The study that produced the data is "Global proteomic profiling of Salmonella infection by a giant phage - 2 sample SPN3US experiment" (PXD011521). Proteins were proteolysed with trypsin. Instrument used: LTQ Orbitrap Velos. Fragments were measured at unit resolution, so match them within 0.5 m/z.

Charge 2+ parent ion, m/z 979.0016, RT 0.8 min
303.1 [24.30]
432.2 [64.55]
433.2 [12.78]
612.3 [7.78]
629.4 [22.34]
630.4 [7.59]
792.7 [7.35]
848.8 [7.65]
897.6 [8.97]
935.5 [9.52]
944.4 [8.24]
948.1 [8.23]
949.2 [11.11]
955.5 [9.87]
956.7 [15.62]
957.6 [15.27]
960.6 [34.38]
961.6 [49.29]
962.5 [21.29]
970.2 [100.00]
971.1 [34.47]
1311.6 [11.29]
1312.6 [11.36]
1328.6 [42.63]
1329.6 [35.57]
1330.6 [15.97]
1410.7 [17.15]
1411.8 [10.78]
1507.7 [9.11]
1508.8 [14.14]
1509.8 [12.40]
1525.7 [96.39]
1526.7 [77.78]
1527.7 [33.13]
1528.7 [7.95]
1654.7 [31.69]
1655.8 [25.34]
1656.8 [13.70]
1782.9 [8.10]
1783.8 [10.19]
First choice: YPIVRPQETQVVDEQR
P(correct): 0.99
Monoisotopic mass: 1956.0065 Da
Mass error: -9.1 ppm
Measured neutral mass: 1955.989 Da
Order not shown by the fragments: V4-R5, P6-V11
Identified fragments: y2 (303.1); y3 (432.2); y3 M+1 (433.2); b5-NH3 (612.3); b5 (629.4); b5 M+1 (630.4); y13^2 (792.7); y14^2 (848.8); y15^2 (897.6); a8 (955.5); p-H2O^2 (970.2); b11 (1311.6); b11 M+1 (1312.6); y11 (1328.6); y11 M+1 (1329.6); b12 (1410.7); b12 M+1 (1411.8); b13-H2O (1507.7); b13-NH3 (1508.8); b13-NH3 M+1 (1509.8); b13 (1525.7); b13 M+1 (1526.7); b14 (1654.7); b14 M+1 (1655.8); b15 (1782.9); b15 M+1 (1783.8)